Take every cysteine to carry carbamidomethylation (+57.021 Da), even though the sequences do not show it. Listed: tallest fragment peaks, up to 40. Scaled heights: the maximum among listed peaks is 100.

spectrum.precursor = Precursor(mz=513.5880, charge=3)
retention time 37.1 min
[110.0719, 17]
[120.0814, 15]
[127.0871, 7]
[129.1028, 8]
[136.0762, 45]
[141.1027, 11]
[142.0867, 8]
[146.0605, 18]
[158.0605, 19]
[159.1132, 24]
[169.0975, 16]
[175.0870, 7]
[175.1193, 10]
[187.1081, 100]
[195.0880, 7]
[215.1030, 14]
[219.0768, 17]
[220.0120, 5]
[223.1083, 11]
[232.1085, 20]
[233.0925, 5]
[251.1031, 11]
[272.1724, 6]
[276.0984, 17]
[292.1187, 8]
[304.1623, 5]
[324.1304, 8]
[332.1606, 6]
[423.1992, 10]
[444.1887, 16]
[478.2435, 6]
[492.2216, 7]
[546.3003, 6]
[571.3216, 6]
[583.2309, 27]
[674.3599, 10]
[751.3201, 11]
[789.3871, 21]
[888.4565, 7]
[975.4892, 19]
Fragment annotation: 175.1193 -> y1 +R, 304.1623 -> y2 +E, 546.3003 -> y3 +K(gg), 674.3599 -> y4 +Q, 789.3871 -> y5 +D, 888.4565 -> y6 +V, 975.4892 -> y7 +S, 215.1030 -> b2 +DV, 187.1081 -> a2, 223.1083 -> internal-YS-CO, 233.0925 -> internal-YS-H2O, 251.1031 -> internal-YS, 136.0762 -> immonium Y
Sequence: DVYSVSVDQK(gg)ER
Match probability: 99%
Elemental formula: C64H103N19O25
Calculated mass: 1537.7372 Da
Precursor error: +3.2 ppm
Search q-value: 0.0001
Protein: Protein DPCD (DPCD, Q9BVM2)
Protein positions: 114-125
Organism: Homo sapiens
Measured neutral mass: 1537.742 Da
Stretches of unproven order: D1-V2, Y3-V5

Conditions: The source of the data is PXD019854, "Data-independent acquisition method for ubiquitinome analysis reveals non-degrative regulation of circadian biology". The sample derives from Homo sapiens. Conditions of this sample: strain: U2OS; material: cells; treatment: MG132 (proteasome inhibitor); dose: 10 µM; time: 4 h; medium: DMEM with 10% fetal bovine serum; extract: diGly (K-ε-GG) antibody enrichment; fraction: pool P1. Digestion: trypsin. Data were collected with HCD fragmentation on Q Exactive.